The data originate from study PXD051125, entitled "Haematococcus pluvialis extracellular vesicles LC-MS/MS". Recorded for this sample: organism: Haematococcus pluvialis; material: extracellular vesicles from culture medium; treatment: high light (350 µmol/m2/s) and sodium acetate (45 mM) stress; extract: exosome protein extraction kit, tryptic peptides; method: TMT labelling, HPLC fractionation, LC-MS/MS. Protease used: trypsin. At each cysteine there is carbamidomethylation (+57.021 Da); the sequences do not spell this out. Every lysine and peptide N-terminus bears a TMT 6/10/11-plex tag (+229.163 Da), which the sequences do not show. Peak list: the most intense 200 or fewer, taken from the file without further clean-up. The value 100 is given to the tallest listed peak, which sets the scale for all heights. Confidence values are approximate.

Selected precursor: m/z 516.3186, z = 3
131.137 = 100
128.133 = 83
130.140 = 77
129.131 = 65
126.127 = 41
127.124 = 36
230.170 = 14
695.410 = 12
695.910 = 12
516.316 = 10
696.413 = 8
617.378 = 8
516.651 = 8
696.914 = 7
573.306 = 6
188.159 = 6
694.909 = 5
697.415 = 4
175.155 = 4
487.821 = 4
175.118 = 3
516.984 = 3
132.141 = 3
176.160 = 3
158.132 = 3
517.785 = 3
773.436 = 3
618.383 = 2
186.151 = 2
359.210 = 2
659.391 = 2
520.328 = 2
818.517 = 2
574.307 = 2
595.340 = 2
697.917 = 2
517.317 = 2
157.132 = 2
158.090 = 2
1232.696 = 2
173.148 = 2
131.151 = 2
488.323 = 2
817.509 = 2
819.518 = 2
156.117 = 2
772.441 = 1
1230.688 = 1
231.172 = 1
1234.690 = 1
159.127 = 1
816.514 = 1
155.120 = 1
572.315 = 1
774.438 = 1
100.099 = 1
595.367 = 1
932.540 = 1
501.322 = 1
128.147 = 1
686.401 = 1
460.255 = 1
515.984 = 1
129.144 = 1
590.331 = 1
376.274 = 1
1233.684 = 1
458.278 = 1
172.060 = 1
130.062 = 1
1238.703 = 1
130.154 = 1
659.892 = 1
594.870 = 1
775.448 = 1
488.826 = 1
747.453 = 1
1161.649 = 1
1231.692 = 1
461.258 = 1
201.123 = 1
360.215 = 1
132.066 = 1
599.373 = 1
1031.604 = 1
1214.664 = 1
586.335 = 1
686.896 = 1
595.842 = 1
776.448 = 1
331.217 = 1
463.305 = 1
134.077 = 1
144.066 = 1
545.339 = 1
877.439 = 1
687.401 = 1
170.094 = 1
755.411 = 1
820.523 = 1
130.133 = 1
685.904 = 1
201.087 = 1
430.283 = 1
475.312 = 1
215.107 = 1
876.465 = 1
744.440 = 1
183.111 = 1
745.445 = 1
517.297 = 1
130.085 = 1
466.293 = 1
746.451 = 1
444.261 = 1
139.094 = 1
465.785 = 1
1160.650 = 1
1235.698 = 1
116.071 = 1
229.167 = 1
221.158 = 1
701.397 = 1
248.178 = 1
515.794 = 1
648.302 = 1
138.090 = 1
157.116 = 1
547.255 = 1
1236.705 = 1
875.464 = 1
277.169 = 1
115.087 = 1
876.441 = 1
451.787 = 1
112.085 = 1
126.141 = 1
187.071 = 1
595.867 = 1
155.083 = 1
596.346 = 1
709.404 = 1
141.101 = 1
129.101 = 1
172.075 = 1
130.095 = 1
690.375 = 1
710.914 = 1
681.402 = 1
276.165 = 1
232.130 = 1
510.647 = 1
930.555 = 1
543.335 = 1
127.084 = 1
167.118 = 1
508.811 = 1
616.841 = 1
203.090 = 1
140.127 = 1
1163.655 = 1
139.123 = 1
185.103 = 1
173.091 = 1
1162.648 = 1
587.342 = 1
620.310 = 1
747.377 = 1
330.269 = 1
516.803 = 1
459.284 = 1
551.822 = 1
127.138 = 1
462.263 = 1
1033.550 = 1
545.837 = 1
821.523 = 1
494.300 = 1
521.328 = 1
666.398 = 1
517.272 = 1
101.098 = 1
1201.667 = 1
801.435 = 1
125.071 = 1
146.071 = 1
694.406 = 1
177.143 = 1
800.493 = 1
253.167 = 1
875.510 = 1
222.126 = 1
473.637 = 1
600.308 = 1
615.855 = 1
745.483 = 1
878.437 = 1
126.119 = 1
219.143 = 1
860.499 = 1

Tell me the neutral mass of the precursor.
1545.934 Da, where the mass equals 3 times (m/z − 1.00728).

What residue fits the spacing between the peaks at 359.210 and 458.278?
It works out to 99.068, which fits valine (V) (residue mass 99.068).

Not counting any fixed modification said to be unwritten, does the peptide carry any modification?
No.

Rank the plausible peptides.
EVDKPGSK
Chance of being right: 99%

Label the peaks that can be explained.
131.137 is reporter ion | 128.133 is reporter ion | 130.140 is reporter ion | 129.131 is reporter ion | 126.127 is reporter ion | 127.124 is reporter ion | 230.170 is tag ion | 516.316 is parent^3+ | 617.378 is y(4) | 516.651 is parent^3+ 13C | 573.306 is b(3) | 487.821 is y(5)^2+ | 516.984 is parent^3+ 13C2 | 132.141 is reporter ion 13C | 618.383 is y(4) 13C | 359.210 is b(1) | 520.328 is y(3) | 574.307 is b(3) 13C | 517.317 is parent^3+ 13C3 | 131.151 is reporter ion | 488.323 is y(5)^2+ 13C | 231.172 is tag ion 13C | 595.367 is y(7)^2+ 13C | 129.144 is reporter ion | 376.274 is y(1) | 458.278 is b(2) | 594.870 is y(7)^2+ | 488.826 is y(5)^2+ 13C2 | 360.215 is b(1) 13C | 599.373 is y(4)-H2O | 586.335 is b(7)^2+ | 331.217 is a(1) | 463.305 is y(2) | 545.339 is y(6)^2+ | 130.133 is reporter ion | 430.283 is a(2) | 465.785 is b(4)^2+ | 595.867 is y(7)^2+ 13C2 | 510.647 is parent-NH3^3+ | 930.555 is b(4) | 459.284 is b(2) 13C | 127.138 is reporter ion | 545.837 is y(6)^2+ 13C | 521.328 is y(3) 13C | 126.119 is reporter ion

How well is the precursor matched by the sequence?
Using the theoretical m/z of 516.3184, one obtains an error of +0.3 ppm.

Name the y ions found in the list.
y1, y2, y3, y4, y5, y6 and y7.

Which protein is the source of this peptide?
Ribosomal protein L3 (HaLaN_24324, A0A6A0A2R5, Haematococcus lacustris), residues 59 to 66.

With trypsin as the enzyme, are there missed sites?
No site was missed.